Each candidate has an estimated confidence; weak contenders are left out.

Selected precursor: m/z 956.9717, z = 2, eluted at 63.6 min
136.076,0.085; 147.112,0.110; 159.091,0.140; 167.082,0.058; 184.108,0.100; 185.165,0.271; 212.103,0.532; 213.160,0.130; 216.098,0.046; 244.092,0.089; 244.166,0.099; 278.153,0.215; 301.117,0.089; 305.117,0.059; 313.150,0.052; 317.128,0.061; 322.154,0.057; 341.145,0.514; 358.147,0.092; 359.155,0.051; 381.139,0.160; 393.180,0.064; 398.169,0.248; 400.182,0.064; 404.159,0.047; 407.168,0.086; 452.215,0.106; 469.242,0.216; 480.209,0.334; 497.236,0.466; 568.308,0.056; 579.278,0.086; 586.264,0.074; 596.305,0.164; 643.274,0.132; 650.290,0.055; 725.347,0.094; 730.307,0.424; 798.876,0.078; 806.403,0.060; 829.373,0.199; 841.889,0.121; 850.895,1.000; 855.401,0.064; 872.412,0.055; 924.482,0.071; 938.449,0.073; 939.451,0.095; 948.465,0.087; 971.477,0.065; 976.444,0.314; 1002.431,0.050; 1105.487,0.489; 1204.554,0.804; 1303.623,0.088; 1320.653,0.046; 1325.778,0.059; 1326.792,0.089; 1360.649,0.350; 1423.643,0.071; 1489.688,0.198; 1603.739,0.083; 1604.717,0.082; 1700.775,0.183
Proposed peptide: LVPNEGVVEFVSYSDMK 0.99
Modifications: none
Precursor error: +0.0 ppm
Matched intensity: 75%
Protein match: RRM domain-containing protein (PSYICH_LOCUS8262, A0A9P0CZB1)
Precursor neutral mass: 1911.929 Da
Order not fixed by the main ion series: L1-V2
Interpreted peaks: 147.112 is y1; 278.153 is y2; 393.180 is y3; 480.209 is y4; 643.274 is y5; 730.307 is y6; 829.373 is y7; 976.444 is y8; 1105.487 is y9; 1204.554 is y10; 1303.623 is y11; 1360.649 is y12; 1489.688 is y13; 1603.739 is y14; 1700.775 is y15; 850.895 is y15^2; 213.160 is b2; 841.889 is y15-H2O^2; 185.165 is a2; 948.465 is p-NH3^2; 184.108 is int PN-CO; 212.103 is int PN; 216.098 is int NE-CO; 244.092 is int NE; 341.145 is int PNE; 398.169 is int PNEG; 400.182 is int NEGV; 497.236 is int FVSY; 596.305 is int PNEGVV; 136.076 is immonium Y

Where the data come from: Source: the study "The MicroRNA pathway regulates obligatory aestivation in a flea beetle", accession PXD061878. The sample originates from Psylliodes chrysocephalus. Conditions of this sample: material: whole body, adult females (pool of 4). The proteins had been digested by trypsin. How were the spectra acquired? On Q Exactive, using HCD.